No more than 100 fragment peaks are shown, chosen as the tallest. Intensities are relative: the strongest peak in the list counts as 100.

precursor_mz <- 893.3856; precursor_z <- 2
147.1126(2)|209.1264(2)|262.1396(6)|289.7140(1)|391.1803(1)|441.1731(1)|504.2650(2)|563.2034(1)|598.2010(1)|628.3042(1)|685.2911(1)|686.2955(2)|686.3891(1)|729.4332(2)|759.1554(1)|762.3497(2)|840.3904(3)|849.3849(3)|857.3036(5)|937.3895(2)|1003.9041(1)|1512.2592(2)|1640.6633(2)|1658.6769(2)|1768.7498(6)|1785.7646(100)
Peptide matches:
1. KTSFDENDSEELEDK, probable, 90%
PTMs: none
Molecular formula: C73H112N18O34
Precursor error: -1.2 ppm
Explained intensity: 77%
Protein: Eukaryotic translation initiation factor 5B (Eif5b, Q05D44)
Organism: Mus musculus
Order taken from the database: K1-D8
Fragment annotation:
| m/z | ion |
|---|---|
| 147.1126 | y1 |
| 262.1396 | y2 |
| 391.1803 | y3 |
| 504.2650 | y4 |
| 762.3497 | y6 |
| 849.3849 | y7 |
| 937.3895 | b8 |
| 1785.7646 | precursor |

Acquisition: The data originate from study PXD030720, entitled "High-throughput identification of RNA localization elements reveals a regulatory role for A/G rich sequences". Sample origin: Mus musculus. Experimental condition: material: RNA pull-down eluate from differentiated neuronal cell lysate; extract: desthiobiotinylated RNA affinity purification. The peptides come from proteins digested with trypsin. For these measurements the instrument was Q Exactive HF. Peaks come from MaxQuant's processed lists, in which most multiply charged fragments are given as 1+.